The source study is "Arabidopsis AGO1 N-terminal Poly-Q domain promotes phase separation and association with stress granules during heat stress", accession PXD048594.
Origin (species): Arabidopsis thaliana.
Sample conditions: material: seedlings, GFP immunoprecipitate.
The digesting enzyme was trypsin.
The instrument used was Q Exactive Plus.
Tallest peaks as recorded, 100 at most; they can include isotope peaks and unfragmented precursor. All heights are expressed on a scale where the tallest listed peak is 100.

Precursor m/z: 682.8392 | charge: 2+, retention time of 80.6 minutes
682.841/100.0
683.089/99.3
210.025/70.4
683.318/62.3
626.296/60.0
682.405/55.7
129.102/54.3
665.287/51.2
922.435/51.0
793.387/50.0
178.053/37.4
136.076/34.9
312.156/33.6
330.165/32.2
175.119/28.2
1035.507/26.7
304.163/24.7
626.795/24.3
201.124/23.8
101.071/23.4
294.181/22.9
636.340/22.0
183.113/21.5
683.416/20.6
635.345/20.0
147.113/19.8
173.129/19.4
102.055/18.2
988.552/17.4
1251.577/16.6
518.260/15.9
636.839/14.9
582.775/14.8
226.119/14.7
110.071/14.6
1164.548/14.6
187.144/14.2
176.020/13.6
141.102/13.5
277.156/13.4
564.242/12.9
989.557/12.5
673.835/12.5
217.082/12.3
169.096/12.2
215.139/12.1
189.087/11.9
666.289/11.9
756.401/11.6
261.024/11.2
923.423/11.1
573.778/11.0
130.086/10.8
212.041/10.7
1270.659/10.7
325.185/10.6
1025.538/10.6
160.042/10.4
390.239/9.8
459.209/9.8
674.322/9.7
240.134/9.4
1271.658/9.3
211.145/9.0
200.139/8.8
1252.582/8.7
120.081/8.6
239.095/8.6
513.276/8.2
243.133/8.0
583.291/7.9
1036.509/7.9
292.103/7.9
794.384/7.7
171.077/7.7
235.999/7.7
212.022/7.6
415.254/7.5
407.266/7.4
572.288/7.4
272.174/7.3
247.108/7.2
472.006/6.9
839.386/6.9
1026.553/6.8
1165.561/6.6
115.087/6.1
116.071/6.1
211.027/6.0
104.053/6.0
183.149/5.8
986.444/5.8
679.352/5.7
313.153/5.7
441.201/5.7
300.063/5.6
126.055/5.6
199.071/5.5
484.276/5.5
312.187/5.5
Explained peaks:
precursor++ 682.841
y_10++ 626.296
y_5 665.287
y_7 922.435
y_6 793.387
b_3-H2O 312.156
b_3 330.165
y_1 175.119
y_8 1035.507
y_2 304.163
y_10++ isotope 626.795
b_2 201.124
b_2-H2O 183.113
a_2 173.129
Imm-E 102.055
y_10 1251.577
y_8++ 518.260
y_9++ 582.775
y_9 1164.548
y_4 564.242
precursor-H2O++ 673.835
y_5 isotope 666.289
y_9-H2O++ 573.778
internal SELE 459.209
precursor-NH3++ 674.322
y_10 isotope 1252.582
y_8 isotope 1036.509
y_6 isotope 794.384
b_5 572.288
y_9 isotope 1165.561
Imm-M 104.053
Match: ISELEKTMEER
Estimated confidence: 99%
Modifications: none
Elemental formula: C56H97N15O22S
Calculated mass: 1363.6653 Da
Error: -1.1 ppm
Explained intensity: 41%
Backbone bonds with an ion: 9 of 10
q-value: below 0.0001
Measured neutral mass: 1363.664 Da
Residues the ladder does not order: M8-E9